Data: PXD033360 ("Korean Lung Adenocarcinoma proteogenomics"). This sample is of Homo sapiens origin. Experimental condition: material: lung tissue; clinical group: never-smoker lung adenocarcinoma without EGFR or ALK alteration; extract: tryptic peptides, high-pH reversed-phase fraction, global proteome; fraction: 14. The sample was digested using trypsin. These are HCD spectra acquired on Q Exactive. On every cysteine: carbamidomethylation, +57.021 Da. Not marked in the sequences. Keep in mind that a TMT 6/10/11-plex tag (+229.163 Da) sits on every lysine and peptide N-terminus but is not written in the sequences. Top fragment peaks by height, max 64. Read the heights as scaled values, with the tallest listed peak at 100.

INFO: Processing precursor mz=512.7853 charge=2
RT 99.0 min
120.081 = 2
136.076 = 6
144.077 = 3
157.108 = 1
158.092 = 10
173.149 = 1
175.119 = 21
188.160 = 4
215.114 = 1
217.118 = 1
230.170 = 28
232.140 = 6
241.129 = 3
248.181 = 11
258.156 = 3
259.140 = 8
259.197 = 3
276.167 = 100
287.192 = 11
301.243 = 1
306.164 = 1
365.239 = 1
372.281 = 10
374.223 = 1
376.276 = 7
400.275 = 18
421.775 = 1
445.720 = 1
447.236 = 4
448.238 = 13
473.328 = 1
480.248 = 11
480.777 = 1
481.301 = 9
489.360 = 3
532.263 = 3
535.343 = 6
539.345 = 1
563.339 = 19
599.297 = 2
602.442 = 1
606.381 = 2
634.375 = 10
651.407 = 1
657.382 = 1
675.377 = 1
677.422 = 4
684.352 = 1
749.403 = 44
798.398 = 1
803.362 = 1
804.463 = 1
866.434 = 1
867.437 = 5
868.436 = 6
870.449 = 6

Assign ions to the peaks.
Imm-Y = 136.076, y1-H2O = 157.108, y1-NH3 = 158.092, y1 = 175.119, tag ion = 230.170, y2-H2O = 258.156, y2-NH3 = 259.140, a1 = 259.197, y2 = 276.167, b1 = 287.192, a2 = 372.281, b2 = 400.275, a3 = 535.343, b3 = 563.339, a4 = 606.381, b4 = 634.375, b5 = 749.403

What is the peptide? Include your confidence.
* GLYADTR (95%)

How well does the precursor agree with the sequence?
Taking 512.7849 as the calculated m/z, the error equals +0.8 ppm.

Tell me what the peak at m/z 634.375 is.
It is b4 at m/z 634.375: the first 4 residues (GLYA), charge 1+.

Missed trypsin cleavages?
Zero missed sites.

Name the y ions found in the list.
y1 and y2.